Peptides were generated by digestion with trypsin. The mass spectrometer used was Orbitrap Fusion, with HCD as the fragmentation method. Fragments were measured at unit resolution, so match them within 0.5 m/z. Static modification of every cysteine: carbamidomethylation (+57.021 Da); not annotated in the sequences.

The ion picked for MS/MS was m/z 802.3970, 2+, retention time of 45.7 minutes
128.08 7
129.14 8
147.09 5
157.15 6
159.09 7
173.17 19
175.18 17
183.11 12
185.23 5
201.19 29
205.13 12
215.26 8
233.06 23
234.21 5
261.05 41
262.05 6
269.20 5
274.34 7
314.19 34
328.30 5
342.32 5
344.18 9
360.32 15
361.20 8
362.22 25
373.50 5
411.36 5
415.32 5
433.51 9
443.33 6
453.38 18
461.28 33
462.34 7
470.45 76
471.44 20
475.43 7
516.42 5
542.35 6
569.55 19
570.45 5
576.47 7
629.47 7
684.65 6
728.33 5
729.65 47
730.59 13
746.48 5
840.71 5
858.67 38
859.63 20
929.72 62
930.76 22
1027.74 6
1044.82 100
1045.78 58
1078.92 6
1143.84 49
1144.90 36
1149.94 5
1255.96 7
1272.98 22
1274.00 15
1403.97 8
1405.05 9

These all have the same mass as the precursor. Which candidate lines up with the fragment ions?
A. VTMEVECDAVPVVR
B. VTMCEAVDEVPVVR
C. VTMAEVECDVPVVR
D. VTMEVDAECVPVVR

(D)
The b and y ion matches total 11 for A, 8 for B, 9 for C and 15 for D.

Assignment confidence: almost certain, 99%
Peak labels: y9 (1044.82) | y4 (470.45) | y8 (929.72) | y9 isotope (1045.78) | y10 (1143.84) | y6 (729.65) | y7 (858.67) | y10 isotope (1144.90) | b3-H2O (314.19) | b4 (461.28) | b2 (201.19) | y11 (1272.98) | y8 isotope (930.76) | y7 isotope (859.63) | y4 isotope (471.44) | y5 (569.55) | a2 (173.17) | y4-NH3 (453.38) | y1 (175.18) | y11 isotope (1274.00) | y6 isotope (730.59) | b2-H2O (183.11) | a4 (433.51) | y12 (1403.97) | y2 (274.34) | b4 isotope (462.34) | b5-H2O (542.35) | b4-H2O (443.33) | y9-NH3 (1027.74) | b7 (746.48) | y5 isotope (570.45) | y3 (373.50) | y7-H2O (840.71)